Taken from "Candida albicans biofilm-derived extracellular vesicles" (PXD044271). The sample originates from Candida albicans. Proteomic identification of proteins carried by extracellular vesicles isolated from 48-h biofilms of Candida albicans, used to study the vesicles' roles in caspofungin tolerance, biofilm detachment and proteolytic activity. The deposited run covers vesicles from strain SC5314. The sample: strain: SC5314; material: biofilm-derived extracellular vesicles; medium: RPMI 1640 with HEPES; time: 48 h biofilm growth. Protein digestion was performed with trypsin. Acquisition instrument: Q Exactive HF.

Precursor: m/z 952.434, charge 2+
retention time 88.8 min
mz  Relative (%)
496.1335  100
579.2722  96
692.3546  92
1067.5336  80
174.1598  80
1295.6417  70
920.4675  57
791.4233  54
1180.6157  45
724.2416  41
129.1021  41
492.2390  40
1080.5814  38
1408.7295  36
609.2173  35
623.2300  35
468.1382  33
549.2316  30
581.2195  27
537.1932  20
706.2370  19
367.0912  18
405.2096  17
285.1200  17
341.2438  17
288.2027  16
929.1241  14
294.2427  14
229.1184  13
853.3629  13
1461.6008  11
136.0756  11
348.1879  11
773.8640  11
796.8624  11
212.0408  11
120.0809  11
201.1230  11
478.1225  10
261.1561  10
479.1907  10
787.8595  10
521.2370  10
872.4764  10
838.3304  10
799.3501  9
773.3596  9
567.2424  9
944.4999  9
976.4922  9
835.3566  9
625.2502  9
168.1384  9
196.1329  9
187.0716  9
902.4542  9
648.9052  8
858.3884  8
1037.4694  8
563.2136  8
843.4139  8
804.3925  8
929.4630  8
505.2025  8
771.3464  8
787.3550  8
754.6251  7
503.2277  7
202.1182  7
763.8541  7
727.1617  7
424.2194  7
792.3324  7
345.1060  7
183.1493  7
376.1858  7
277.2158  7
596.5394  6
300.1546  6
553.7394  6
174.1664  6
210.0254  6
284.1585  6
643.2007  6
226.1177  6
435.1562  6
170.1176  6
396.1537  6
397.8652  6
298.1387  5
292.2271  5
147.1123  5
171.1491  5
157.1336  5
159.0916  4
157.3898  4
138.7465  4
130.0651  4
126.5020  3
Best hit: TGC[Trioxidation]GELDLFEVLSSGSNK - 85%
Molecular formula: C78H126N20O33S
Monoisotopic mass: 1902.8517 Da
Explained intensity: 58%
Protein: Probable circularly permuted 1,3-beta-glucanase TOS1 (TOS1, A0A1D8PJA8)
Protein positions: 370-387
Organism: Candida albicans
Observed mass: 1902.853 Da
Order not fixed by the main ion series: T1-G4
Fragment assignments: 120.0809 -> imm. F, 129.1021 -> y1-H2O, 147.1123 -> y1, 187.0716 -> internal GE, 201.1230 -> internal LS, 229.1184 -> internal LD, 261.1561 -> y2, 300.1546 -> internal GEL, 348.1879 -> y3, 367.0912 -> b4, 376.1858 -> internal DLF, 405.2096 -> y4, 468.1382 -> a5, 478.1225 -> b5-H2O, 492.2390 -> y5, 496.1335 -> b5, 579.2722 -> y6, 581.2195 -> a6, 609.2173 -> b6, 692.3546 -> y7, 706.2370 -> b7-H2O, 724.2416 -> b7, 791.4233 -> y8, 902.4542 -> y9-H2O, 920.4675 -> y9, 1067.5336 -> y10, 1180.6157 -> y11, 1295.6417 -> y12, 1408.7295 -> y13